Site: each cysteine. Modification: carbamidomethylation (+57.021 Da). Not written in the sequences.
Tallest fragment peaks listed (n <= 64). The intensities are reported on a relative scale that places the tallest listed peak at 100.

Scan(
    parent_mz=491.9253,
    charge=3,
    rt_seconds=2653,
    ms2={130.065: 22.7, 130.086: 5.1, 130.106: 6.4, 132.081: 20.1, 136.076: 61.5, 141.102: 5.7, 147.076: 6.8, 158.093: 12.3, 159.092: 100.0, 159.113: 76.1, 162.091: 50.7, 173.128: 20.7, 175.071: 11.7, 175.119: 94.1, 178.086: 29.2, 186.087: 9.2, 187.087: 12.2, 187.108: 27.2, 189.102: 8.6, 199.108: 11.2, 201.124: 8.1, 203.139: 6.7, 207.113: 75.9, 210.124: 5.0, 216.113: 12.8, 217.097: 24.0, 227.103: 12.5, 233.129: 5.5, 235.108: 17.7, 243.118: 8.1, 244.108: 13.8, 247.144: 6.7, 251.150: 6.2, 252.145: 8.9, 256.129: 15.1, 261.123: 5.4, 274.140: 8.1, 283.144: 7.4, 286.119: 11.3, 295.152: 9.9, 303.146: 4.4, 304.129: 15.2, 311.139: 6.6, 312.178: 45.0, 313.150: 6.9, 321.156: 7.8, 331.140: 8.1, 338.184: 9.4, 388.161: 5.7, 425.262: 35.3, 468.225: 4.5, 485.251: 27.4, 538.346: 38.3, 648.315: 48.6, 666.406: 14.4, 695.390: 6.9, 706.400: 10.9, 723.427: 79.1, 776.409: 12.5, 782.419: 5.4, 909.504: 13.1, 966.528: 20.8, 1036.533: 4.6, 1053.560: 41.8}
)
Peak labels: 175.119 (y1+ +R), 312.178 (y2+ +H), 425.262 (y3+ +L), 538.346 (y4+ +L), 666.406 (y5+ +Q), 723.427 (y6+ +G), 909.504 (y7+ +W), 966.528 (y8+ +G), 1053.560 (y9+ +S), 235.108 (b2+ +FS), 158.093 (y1-NH3+), 295.152 (y2-NH3+), 706.400 (y6-NH3+), 1036.533 (y9-NH3+), 217.097 (b2-H2O+), 304.129 (b3-H2O+), 207.113 (a2+), 147.076 (int(SS-CO)), 159.113 (int(SV-CO)), 175.071 (int(SS)), 186.087 (int(GQ)), 187.108 (int(SV)), 216.113 (int(GW-CO)), 244.108 (int(GW)), 251.150 (int(LH)), 256.129 (int(SSV-H2O)), 274.140 (int(SSV)), 331.140 (int(SGW)), 388.161 (int(SGWG)), 485.251 (int(WGQL)), 159.092 (immonium W)
Likeliest peptide: FSSVSGWGQLLHR (0.99)
PTMs: none
Precursor mass error: +1.1 ppm
Cleavages seen: 10 of 12
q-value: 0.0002
From protein: Coagulation factor VII (F7, F7ABW7)
Position in protein: 318-330
Measured neutral mass: 1472.754 Da
Order taken from the database: F1-S2, S3-V4

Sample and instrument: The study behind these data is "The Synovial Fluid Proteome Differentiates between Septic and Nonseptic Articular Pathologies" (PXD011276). The origin of the sample is Equus caballus. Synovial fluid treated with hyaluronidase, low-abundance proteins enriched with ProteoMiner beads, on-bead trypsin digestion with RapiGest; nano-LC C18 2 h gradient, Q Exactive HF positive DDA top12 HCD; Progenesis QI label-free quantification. Experimental condition: material: synovial fluid; health: osteoarthritis; extract: ProteoMiner low-abundance protein enrichment, on-bead tryptic digest. Digestion of the proteins employed trypsin.